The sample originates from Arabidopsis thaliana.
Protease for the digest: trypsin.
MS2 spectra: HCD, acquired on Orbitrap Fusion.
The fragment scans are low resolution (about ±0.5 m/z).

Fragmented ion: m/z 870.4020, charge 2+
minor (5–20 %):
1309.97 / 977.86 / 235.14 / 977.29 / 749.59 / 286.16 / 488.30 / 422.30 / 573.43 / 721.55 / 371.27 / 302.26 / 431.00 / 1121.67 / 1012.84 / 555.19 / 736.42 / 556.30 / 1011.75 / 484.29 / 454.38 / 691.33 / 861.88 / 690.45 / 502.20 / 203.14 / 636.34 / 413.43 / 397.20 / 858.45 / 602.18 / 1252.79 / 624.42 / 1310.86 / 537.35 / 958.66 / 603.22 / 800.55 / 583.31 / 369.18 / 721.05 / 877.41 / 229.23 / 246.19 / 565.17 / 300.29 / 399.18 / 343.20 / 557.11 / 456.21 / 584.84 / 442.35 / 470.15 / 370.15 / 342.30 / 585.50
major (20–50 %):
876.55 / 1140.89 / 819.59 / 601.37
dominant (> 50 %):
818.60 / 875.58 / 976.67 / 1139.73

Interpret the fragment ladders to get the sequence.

Precursor m/z 870.4020, charge 2+, neutral mass 1738.789 Da.

In the y series, reading runs from the C-terminus and begins at water plus a proton (19.018):
y? 422.30: +403.28 = a stretch of undetermined residues
y? 537.35: +115.05 = D
y? 624.42: +87.07 = S
y? 721.55: +97.13 = P
y? 818.60: +97.05 = P
y? 875.58: +56.98 = G
y? 976.67: +101.09 = T
y? 1139.73: +163.06 = Y
y? 1252.79: +113.06 = L/I
y? 1309.97: +57.18 = G
Intact peptide (MH+) less the final y ion: 429.83 = a stretch of undetermined residues

b-ion series, N-terminus onward, starting at 1.007 (a proton):
b2 203.14: +202.13 = possibly A + M, or C + V, or D + S, or T + T
b3 302.26: +99.12 = V
b? 488.30: +186.04 = possibly W, or A + D, or E + G, or S + V
b? 601.37: +113.07 = L/I

Across the two ladders, b 302.26 to the complement of y 1309.97: 128.57 = E

Partial sequence: <gap 202.13>VEGLYTGPPSD<gap 403.28>. I and L are not distinguished.

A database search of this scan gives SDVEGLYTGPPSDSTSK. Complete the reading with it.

Gap 202.13 -> SD (202.059)
Gap 403.28 -> STSK (403.207)
The peptide's calculated mass is 1738.790 Da.

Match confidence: 0.99
What each peak is: 818.60 y(8)+; 875.58 y(9)+; 976.67 y(10)+; 1139.73 y(11)+; 876.55 y(9)+ isotope; 1140.89 y(11)+ isotope; 819.59 y(8)+ isotope; 601.37 b(6)+; 1309.97 y(13)+; 488.30 b(5)+; 422.30 y(4)+; 573.43 a(6)+; 721.55 y(7)+; 302.26 b(3)+; 1121.67 y(11)-H2O+; 736.42 a(7)+; 861.88 precursor-H2O++; 203.14 b(2)+; 413.43 b(4)-H2O+; 858.45 y(9)-NH3+; 602.18 b(6)+ isotope; 1252.79 y(12)+; 624.42 y(6)+; 1310.86 y(13)+ isotope; 537.35 y(5)+; 958.66 y(10)-H2O+; 800.55 y(8)-H2O+; 583.31 b(6)-H2O+